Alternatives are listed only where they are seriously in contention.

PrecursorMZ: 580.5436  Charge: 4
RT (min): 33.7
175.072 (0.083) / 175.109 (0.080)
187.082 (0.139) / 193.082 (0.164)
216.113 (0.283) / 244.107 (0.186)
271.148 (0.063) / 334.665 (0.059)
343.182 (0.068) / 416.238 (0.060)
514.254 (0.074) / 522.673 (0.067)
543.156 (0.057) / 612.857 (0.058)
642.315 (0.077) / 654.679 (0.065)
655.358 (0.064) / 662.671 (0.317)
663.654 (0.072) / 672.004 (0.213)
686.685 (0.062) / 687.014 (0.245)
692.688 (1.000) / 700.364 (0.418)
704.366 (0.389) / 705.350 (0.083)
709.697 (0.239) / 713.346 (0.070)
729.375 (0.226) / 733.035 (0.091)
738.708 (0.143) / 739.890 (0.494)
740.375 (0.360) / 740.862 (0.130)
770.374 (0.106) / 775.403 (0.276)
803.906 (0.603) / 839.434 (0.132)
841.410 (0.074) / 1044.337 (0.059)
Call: GWNRQAGAAGSRMNFRPGVLSS (prob. 0.99)
Modifications: none; Chemical formula: C98H155N35O29S; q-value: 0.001; Protein: Inter-alpha-trypsin inhibitor heavy chain H4 (ITIH4, Q14624); Position in protein: 646-667
Fragment annotation:
  175.072 y2-H2O
  193.082 y2
  216.113 a2
  244.107 b2
  514.254 b4
  642.315 b5
  654.679 y19 3+
  672.004 b19 3+
  692.688 y20 3+
  704.366 y13 2+
  709.697 b20 3+
  713.346 b6
  738.708 b21 3+
  739.890 y14 2+
  770.374 b7
  775.403 y15 2+
  803.906 y16 2+
  839.434 y17 2+
  841.410 b8

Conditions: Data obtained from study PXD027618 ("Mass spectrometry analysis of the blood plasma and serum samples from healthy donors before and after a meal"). The biological material was derived from Homo sapiens. Experimental condition: material: blood serum; clinical group: healthy; extract: endogenous peptides (below 10 kDa ultrafiltrate, C18 desalted). Enzyme field: none; sample not digested. The mass spectrometer used for acquisition was Q Exactive HF.